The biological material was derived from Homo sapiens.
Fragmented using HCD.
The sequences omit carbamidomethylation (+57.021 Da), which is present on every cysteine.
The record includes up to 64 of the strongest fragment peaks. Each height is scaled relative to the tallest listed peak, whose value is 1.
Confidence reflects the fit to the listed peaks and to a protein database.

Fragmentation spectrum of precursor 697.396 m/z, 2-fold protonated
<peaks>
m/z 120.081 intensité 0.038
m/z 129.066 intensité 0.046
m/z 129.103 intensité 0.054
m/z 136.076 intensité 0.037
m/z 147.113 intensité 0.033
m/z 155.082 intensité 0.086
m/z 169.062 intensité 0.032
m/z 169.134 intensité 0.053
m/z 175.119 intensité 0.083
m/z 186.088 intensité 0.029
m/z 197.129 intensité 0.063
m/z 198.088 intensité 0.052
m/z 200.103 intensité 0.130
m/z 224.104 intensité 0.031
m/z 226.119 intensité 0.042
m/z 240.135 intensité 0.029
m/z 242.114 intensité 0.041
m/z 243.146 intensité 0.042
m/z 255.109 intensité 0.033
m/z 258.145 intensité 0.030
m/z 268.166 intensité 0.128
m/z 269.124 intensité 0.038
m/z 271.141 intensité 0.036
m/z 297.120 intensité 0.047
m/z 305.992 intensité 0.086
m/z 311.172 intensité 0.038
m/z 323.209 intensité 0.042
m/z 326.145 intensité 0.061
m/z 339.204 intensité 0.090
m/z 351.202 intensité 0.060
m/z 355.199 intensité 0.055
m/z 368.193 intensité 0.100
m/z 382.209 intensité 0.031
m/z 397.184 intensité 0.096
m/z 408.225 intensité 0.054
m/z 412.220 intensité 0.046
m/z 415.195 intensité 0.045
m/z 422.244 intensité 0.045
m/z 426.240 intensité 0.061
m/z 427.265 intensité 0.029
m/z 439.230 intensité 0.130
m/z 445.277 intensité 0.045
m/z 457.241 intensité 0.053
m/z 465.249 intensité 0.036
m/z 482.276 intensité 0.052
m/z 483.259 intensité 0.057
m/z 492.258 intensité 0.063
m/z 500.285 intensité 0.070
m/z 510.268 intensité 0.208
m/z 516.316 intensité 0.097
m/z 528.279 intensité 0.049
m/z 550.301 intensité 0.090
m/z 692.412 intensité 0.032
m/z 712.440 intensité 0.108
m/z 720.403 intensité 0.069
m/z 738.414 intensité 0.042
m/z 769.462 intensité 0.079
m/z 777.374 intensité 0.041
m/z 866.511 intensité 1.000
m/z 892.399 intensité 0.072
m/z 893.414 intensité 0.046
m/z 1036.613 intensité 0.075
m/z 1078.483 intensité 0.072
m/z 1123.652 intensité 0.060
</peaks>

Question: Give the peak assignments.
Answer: 129.066 is b2 | 129.103 is y1-H2O | 147.113 is y1 | 155.082 is internal PG | 169.134 is internal PV-CO | 186.088 is internal QG | 197.129 is internal PV | 200.103 is b3 | 240.135 is internal SGL-H2O | 243.146 is a4 | 258.145 is internal SGL | 268.166 is internal GLP | 271.141 is b4 | 351.202 is internal PGPV | 355.199 is internal SGLP | 397.184 is b6-H2O | 415.195 is b6 | 422.244 is internal PGPVA | 427.265 is y4-H2O | 445.277 is y4 | 500.285 is a7 | 510.268 is b7-H2O | 516.316 is y5 | 528.279 is b7 | 550.301 is internal PGPVAQ | 712.440 is y7 | 769.462 is y8 | 866.511 is y9 | 1036.613 is y11 | 1123.652 is y12

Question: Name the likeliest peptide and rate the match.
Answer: AGAASGLPGPVAQGLK
Reliability: secure, 99%
Other contenders: none

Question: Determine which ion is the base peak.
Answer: The ion observed at m/z 866.511 is y9. It represents the last 9 residues (PGPVAQGLK), charge 1+.

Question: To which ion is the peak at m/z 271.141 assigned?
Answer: The signal at m/z 271.141 corresponds to b4, namely the first 4 residues (AGAA), charge 1+.